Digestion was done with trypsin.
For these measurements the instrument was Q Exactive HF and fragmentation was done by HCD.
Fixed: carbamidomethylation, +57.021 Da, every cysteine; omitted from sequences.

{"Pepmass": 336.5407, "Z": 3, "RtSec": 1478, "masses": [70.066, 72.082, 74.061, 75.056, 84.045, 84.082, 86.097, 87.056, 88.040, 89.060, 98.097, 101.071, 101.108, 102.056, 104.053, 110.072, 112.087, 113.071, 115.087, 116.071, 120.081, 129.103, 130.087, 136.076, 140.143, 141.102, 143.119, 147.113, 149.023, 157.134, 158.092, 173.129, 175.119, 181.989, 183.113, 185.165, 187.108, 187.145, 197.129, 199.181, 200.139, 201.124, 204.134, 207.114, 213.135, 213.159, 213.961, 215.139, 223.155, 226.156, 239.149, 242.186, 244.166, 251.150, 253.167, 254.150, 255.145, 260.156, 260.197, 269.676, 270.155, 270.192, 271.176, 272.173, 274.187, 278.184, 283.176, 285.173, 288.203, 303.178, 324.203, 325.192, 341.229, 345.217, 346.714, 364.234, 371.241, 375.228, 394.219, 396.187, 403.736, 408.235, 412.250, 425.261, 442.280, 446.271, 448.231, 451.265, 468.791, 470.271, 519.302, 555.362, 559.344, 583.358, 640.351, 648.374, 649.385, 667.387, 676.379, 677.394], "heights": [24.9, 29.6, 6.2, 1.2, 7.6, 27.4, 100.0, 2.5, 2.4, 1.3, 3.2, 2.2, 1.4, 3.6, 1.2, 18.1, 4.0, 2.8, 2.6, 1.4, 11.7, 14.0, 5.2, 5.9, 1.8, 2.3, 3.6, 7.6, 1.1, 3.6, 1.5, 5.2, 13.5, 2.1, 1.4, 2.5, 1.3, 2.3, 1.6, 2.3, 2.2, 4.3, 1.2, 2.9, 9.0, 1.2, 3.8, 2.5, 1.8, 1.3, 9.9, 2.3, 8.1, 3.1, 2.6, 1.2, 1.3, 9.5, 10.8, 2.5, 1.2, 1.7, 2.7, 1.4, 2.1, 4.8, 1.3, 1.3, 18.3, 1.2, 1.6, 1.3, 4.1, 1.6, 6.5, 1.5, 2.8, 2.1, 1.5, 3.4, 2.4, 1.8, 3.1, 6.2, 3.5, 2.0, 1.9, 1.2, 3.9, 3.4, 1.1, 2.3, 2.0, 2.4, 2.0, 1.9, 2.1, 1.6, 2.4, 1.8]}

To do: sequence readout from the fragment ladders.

Precursor m/z 336.5407 at 3+ works out to 1006.600 Da neutral mass.

y ladder as read from the C-terminus, with water plus a proton (19.018) as the base:
y1 175.119: +156.101 = R
y2 288.203: +113.084 = L/I
y3 425.261: +137.058 = H
y5 667.387: +242.126 = a gap that could be E + L/I, or K + N
From the last y ion to the whole peptide (MH+): 340.22 = a gap of unknown composition

The b series is read from the N-terminus and starts from a proton (1.007):
b? 341.229: +340.222 = a gap of unknown composition
b? 470.271: +129.042 = E
b? 583.358: +113.087 = L/I
Remaining mass between the last b ion and MH+ - H2O: 406.24 = a gap of unknown composition

That gives [gap 340.222]ELHLR; these steps do not settle the rest. Read L as L or I.

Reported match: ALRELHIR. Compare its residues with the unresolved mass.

340.222: ALR, 340.222 by calculation
Peptide mass: 1006.604 Da (calculated).

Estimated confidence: 0.99
Assigned peaks: {"84.045": "Imm-E-H2O", "86.097": "Imm-L/I", "102.056": "Imm-E", "110.072": "Imm-H", "112.087": "Imm-R-NH3", "157.134": "a2", "158.092": "y1-NH3", "175.119": "y1", "213.135": "y3²⁺", "269.676": "y4²⁺", "270.192": "y2-H2O", "271.176": "y2-NH3", "283.176": "b5-H2O²⁺", "288.203": "y2", "324.203": "b3-NH3", "325.192": "y5-H2O²⁺", "341.229": "b3", "364.234": "internal-LHI", "403.736": "y6-NH3²⁺", "408.235": "y3-NH3", "412.250": "y6²⁺", "425.261": "y3", "442.280": "a4", "468.791": "y7²⁺", "470.271": "b4", "555.362": "a5", "583.358": "b5", "649.385": "y5-H2O", "667.387": "y5"}